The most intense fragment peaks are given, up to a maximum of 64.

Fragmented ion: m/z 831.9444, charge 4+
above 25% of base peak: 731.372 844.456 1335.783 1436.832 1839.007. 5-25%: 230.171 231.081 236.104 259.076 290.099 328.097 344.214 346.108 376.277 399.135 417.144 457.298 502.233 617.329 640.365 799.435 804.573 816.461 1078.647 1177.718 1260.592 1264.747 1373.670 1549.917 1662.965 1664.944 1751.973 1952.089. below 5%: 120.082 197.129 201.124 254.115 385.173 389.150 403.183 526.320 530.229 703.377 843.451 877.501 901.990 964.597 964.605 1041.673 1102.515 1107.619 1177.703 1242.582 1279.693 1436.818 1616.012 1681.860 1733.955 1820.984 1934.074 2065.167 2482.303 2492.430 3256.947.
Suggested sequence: no confident match
Precursor neutral mass: 3323.748 Da

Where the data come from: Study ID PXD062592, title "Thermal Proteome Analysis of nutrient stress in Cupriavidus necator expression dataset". Taxonomy: Cupriavidus necator H16. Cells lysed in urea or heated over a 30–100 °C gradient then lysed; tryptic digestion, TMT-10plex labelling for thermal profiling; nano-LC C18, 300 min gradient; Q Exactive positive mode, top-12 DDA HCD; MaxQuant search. Enzymatic digestion was performed using trypsin. Run on Q Exactive. Note that fragments of known charge are reported as if singly charged.